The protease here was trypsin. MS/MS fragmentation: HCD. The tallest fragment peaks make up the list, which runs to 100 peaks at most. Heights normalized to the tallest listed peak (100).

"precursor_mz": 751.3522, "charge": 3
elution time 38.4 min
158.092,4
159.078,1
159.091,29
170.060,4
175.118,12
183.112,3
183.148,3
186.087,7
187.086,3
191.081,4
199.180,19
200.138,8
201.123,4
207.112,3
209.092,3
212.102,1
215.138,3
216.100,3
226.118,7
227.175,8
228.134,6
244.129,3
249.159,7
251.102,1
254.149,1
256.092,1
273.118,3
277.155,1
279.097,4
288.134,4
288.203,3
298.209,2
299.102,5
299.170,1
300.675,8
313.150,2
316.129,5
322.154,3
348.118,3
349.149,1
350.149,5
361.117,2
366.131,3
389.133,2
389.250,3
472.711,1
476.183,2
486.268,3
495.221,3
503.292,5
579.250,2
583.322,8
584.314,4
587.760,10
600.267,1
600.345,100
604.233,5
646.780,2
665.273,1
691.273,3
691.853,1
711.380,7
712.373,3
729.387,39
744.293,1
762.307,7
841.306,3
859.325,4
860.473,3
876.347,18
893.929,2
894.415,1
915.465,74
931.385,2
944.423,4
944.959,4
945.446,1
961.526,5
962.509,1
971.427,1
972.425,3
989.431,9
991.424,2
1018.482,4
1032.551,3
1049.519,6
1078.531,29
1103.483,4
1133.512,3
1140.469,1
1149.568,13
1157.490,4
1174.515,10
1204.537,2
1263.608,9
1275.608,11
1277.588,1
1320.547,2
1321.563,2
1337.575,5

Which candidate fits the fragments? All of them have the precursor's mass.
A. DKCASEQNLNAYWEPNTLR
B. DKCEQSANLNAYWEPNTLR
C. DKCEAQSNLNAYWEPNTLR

B, that is, DKCEQSANLNAYWEPNTLR. b and y ion matches: 20 for A, 23 for B and 21 for C.

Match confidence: high, 99%
Identified fragments:
ion	m/z
y1	175.118
y2	288.203
y3	389.250
y4	503.292
y5	600.345
y5(2+)	300.675
y6	729.387
y7	915.465
y8	1078.531
y9	1149.568
y10	1263.608
b2	244.129
b4	476.183
b5	604.233
b6	691.273
b7	762.307
b8	876.347
b9	989.431
b9(2+)	495.221
b10	1103.483
b11	1174.515
b11(2+)	587.760
b12	1337.575
y1-17	158.092
y4-17	486.268
y5-17	583.322
y6-18	711.380
b2-18	226.118
b7-18	744.293
b8-17	859.325
b9-18	971.427
b11-17	1157.490
b11-17(2+)	579.250
b12-17	1320.547
int SA	159.078
int AN	186.087
int NL-28	200.138
int PN	212.102
int TL	215.138
int NL	228.134
int SAN	273.118
int WE-28	288.134
int ANL	299.170
int PNT	313.150
int WE	316.129
int YW-28	322.154
int NAY	349.149
int YW	350.149
int CEQ	361.117
immonium W	159.091